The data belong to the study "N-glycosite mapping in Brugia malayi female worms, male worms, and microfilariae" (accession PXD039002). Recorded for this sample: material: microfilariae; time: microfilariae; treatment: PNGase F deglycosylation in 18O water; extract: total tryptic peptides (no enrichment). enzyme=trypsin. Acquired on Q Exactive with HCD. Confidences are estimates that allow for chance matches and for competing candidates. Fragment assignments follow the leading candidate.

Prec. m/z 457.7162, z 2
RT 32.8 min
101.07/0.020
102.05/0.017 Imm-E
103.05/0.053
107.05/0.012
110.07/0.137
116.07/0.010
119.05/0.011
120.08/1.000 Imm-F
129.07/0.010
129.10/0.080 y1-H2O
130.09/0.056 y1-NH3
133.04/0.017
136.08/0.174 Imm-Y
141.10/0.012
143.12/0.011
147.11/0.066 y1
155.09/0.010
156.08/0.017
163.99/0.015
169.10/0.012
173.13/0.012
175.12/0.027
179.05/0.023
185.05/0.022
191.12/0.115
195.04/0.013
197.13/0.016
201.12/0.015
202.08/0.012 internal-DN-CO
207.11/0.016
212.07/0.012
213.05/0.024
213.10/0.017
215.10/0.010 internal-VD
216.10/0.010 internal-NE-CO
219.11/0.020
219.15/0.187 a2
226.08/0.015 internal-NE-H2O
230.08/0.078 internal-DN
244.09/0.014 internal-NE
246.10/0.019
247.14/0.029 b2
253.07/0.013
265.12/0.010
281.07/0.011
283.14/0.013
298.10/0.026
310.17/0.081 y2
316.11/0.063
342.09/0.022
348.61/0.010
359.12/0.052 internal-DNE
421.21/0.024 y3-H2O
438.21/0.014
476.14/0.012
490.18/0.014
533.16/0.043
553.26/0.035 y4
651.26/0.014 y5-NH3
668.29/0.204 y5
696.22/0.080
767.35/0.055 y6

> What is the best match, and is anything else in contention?
* FVDNEYK	0.98

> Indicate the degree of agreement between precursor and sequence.
Calculated m/z 457.7164 implies an error of -0.3 ppm.

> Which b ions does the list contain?
b2.

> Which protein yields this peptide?
BMA-NPP-9, isoform f (Bma-npp-9, A0A1I9G0Y7), residues 458 to 464 (other genes whose proteins hold it: 1).

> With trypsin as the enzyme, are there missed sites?
None present.